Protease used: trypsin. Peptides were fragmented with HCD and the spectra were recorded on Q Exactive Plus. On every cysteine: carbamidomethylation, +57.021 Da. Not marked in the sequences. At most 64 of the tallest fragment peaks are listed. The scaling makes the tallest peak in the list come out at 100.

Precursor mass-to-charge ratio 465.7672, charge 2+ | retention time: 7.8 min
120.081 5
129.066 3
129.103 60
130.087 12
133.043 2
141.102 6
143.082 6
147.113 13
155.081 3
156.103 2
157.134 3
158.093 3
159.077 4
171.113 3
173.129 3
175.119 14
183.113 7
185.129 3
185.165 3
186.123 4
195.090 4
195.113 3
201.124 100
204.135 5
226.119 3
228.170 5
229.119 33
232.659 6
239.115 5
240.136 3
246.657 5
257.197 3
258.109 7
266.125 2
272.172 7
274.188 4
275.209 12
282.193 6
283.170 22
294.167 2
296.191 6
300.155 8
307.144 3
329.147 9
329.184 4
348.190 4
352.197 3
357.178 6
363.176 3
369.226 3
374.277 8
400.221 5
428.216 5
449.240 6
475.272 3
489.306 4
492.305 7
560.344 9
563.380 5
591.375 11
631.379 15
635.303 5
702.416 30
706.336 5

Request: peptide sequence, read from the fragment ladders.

The uncharged mass of the precursor at m/z 465.7672 (2+) is 929.520 Da.

y ions read from the C-terminal end; the starting point is water plus a proton (19.018):
y1 147.113: +128.095 = K
y2 275.209: +128.096 = K
y3 374.277: +99.068 = V
y4 489.306: +115.029 = D
y5 560.344: +71.038 = A
y6 631.379: +71.035 = A
y7 702.416: +71.037 = A
Intact peptide (MH+) less the final y ion: 228.11 = a mass that would fit D + L/I, or E + V, or M + P

The b ions, taken from the N-terminus, build up from a proton (1.007):
b2 229.119: +228.112 = a mass that would fit D + L/I, or E + V, or M + P
b3 300.155: +71.036 = A

From these steps alone: [228.112]AAADVKK.

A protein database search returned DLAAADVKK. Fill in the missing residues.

Gap 228.112 -> DL (228.111)
The peptide's calculated mass is 929.518 Da.

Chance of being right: 99%
Annotated peaks: a(2) = 201.124 | y(1)-H2O = 129.103 | b(2) = 229.119 | y(7) = 702.416 | y(6) = 631.379 | y(1) = 147.113 | y(2) = 275.209 | y(1)-NH3 = 130.087 | y(5) = 560.344 | internal-AAAD = 329.147 | b(3) = 300.155 | y(3) = 374.277 | internal-AAD = 258.109 | internal-AADV = 357.178 | internal-AA = 143.082 | internal-VK = 228.170 | y(4) = 489.306 | internal-LA-CO = 157.134 | y(2)-H2O = 257.197 | internal-LA = 185.129